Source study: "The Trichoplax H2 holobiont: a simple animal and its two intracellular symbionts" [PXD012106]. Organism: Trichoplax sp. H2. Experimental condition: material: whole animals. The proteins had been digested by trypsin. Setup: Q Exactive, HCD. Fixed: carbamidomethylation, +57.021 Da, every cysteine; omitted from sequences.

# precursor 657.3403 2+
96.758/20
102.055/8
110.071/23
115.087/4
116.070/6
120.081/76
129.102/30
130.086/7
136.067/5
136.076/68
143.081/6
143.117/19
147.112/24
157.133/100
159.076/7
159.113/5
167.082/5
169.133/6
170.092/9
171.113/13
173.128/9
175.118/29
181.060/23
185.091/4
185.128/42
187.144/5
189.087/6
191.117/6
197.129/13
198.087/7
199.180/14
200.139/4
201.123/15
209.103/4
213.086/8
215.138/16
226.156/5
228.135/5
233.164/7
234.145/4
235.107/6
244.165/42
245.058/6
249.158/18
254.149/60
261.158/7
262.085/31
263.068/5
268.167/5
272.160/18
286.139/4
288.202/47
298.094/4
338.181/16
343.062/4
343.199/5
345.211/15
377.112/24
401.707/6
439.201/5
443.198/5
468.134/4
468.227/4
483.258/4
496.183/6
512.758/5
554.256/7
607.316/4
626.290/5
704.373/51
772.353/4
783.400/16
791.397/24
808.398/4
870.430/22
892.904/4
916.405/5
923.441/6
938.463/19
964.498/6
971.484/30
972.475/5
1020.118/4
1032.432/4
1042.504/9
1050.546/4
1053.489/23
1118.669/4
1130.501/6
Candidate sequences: {"ASLATSGFSFTPK": "99%"}
Elemental formula: C60H92N14O19 | Theoretical neutral mass: 1312.6663 Da | Intensity explained: 29% | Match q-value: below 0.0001 | Protein: Uncharacterized protein (TRIADDRAFT_57067, B3S0J0) | Residues: 129-141
Matched peaks:
y1: 147.112
y2: 244.165
y3: 345.211
y7: 783.400
y8: 870.430
y9: 971.484
y10: 1042.504
b2: 159.076
b3: 272.160
b4: 343.199
y1-H2O: 129.102
y1-NH3: 130.086
y2-H2O: 226.156
y10-H2O++: 512.758
b3-H2O: 254.149
imm F: 120.081
Likely interfering peptide: NM[Oxidation]DFSPGFDIR (2+, m/z 657.79): y1 175.118, b2 262.085, y2 288.202, b3 377.112, y5 607.316, y6 704.373, y7 791.397, y8 938.463, y9 1053.489